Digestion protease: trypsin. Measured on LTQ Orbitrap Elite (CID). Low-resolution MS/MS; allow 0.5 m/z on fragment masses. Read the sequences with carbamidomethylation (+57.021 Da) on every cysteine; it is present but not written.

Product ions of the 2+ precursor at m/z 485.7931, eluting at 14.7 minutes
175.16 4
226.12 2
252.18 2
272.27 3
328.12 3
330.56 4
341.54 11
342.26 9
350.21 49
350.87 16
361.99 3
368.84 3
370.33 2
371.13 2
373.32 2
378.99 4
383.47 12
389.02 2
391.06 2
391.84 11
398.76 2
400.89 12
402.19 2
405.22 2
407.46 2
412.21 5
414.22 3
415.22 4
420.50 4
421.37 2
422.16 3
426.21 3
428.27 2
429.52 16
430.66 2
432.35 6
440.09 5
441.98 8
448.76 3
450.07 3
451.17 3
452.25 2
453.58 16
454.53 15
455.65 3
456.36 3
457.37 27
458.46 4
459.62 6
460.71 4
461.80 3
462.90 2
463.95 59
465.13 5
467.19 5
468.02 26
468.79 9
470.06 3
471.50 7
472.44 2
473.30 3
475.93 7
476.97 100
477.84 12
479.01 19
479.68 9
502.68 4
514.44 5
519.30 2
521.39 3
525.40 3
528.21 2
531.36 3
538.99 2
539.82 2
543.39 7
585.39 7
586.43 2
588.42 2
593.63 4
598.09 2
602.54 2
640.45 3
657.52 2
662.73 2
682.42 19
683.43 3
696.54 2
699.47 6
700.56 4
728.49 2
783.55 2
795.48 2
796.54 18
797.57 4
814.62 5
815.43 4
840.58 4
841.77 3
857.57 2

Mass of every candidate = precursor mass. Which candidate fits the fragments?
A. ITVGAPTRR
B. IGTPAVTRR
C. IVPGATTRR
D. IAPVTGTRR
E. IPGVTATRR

B, that is, IGTPAVTRR. The number of matched b and y ions is 12 for A, 16 for B, 8 for C, 8 for D and 10 for E.

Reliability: high, 99%
Ion assignments:
175.16 → y1
432.35 → y3
531.36 → y4
699.47 → y6
350.21 → y6^2+
400.89 → y7^2+
429.52 → y8^2+
272.27 → b3
640.45 → b7
796.54 → b8
585.39 → y5-17
682.42 → y6-17
391.84 → y7-18^2+
422.16 → b5-18
521.39 → b6-18
476.97 → precursor-18^2+
586.43 → y5-17 13C
683.43 → y6-17 13C
797.57 → b8 13C